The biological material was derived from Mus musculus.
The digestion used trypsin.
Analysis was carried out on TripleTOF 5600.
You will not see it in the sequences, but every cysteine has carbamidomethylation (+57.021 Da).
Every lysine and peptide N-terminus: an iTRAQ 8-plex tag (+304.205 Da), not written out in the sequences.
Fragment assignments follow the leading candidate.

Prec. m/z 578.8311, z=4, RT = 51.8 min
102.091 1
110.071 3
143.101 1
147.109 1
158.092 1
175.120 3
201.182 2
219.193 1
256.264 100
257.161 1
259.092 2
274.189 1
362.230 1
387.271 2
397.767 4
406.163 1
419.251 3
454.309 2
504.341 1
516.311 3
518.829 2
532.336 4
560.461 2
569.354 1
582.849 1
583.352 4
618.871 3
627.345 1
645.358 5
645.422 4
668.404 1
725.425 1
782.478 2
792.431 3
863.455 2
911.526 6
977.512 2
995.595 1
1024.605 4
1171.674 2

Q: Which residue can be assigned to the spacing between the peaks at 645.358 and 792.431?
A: The interval measures 147.073 and matches phenylalanine (F), residue mass 147.068.

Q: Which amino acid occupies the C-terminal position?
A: Arginine, R.

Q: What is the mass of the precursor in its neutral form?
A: It is 2311.295 Da, since (m/z − 1.00728) × 4 gives that value.

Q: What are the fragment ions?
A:
- 645.358: y5
- 583.352: b5^2+
- 397.767: b2^2+
- 792.431: y6
- 175.120: y1
- 618.871: b6^2+
- 516.311: y4
- 518.829: b4^2+
- 454.309: b3^2+
- 977.512: y8
- 387.271: y3
- 863.455: y7
- 257.161: y2-17
- 725.425: b8^2+
- 158.092: y1-17
- 362.230: b1
- 274.189: y2
- 627.345: y5-18
- 668.404: b7^2+

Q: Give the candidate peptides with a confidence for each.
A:
#1 GKIEEAVNAFEELVR, 0.99

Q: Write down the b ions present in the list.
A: b1, b2, b3, b4, b5, b6, b7 and b8.

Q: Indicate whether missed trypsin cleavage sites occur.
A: The chain stayed uncut after K2, which makes 1.

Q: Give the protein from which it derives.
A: Aspartyl/asparaginyl beta-hydroxylase (Asph, Q8BSY0), residues 338 to 352.

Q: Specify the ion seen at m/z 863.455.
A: m/z 863.455: y7, the last 7 residues (AFEELVR), charge 1+.